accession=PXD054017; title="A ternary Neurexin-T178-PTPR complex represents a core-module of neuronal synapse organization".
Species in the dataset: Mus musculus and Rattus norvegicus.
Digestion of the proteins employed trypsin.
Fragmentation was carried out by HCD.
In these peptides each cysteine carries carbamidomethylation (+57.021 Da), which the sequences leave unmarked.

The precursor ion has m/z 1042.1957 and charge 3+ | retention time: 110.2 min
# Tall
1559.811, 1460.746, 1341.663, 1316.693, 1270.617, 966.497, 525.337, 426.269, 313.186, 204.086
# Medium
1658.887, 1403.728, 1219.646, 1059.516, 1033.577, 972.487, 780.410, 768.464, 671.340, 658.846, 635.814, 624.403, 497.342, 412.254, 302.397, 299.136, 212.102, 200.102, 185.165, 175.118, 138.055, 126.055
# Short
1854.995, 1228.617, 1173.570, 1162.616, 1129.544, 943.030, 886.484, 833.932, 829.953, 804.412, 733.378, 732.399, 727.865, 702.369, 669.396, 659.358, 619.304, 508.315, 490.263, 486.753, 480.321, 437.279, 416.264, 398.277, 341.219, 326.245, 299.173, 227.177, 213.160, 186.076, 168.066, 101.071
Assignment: LVQSTDGYAGHVIIETVAPNSPAAMADLQR (confidence 90%)
Elemental formula: C135H218N38O45S
Monoisotopic mass: 3123.5659 Da
Mass error: -0.2 ppm
Intensity explained: 29%
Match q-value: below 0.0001
From protein: PDZ domain-containing protein 8 (Pdzd8, B9EJ80)
Precursor neutral mass: 3123.565 Da
Stretches of unproven order: L1-V2, S4-H11, E15-A18, P22-A23, M25-D27, L28-Q29
Peak labels: 101.071: Imm-Q | 175.118: y1 | 185.165: a2 | 213.160: b2 | 299.136: internal PNS | 326.245: internal VII | 341.219: b3 | 416.264: y3 | 486.753: y9++ | 635.814: y12++ | 671.340: b13++ | 727.865: b14++ | 733.378: y6 | 804.412: y7 | 833.932: b16-H2O++ | 972.487: y9 | 1059.516: y10 | 1129.544: b11 | 1173.570: y11 | 1228.617: b12 | 1270.617: y12 | 1341.663: b13 | 1854.995: b18
Looks chimeric with: AQLLVVGSPGPVPHLELSDR, 2+, precursor 1042.58. Ions: 200.102: b2 | 313.186: b3 | 426.269: b4 | 490.263: y4 | 525.337: b5 | 619.304: y5 | 624.403: b6 | 732.399: y6 | 768.464: b8 | 966.497: y8 | 1162.616: y10 | 1219.646: y11 | 1316.693: y12 | 1403.728: y13 | 1460.746: y14 | 1559.811: y15 | 1658.887: y16